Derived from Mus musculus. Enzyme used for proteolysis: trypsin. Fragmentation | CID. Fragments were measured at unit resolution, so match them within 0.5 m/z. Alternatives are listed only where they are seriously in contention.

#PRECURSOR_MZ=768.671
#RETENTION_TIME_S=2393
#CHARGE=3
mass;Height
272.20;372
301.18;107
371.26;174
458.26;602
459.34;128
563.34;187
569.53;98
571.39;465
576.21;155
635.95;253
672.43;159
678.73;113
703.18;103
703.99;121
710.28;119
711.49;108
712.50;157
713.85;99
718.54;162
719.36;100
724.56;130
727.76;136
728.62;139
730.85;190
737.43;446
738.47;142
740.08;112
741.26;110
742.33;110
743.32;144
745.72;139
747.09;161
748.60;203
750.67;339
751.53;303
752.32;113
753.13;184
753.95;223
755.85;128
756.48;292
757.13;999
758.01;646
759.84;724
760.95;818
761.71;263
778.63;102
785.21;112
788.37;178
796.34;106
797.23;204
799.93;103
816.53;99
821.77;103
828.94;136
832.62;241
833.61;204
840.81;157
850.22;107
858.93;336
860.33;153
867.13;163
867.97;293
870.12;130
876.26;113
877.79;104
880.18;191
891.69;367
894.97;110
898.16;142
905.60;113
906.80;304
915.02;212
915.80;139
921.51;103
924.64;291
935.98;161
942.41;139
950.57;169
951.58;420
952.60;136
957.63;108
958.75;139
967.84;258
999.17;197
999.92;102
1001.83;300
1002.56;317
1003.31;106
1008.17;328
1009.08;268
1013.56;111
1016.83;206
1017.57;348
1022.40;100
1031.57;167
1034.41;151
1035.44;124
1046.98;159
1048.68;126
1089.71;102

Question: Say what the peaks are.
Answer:
mz,ion
272.20,y2
371.26,y3
458.26,y4
459.34,y4 M+1
571.39,y5
635.95,b11²⁺
718.54,y6
832.62,y7
1008.17,b18-H2O²⁺
1034.41,y9
1035.44,y9 M+1

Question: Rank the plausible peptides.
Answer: DQDDKYDSTSDDSNFLSVPR (confidence 99%)

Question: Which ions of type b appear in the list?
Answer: b11.

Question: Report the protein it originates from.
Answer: Isthmin-1 (Ism1, A2ATD1), residues 165 to 184.

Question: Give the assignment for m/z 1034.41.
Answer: At m/z 1034.41: y9, corresponding to the last 9 residues (DSNFLSVPR), charge 1+.

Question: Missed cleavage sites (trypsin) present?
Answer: 1, located after K5.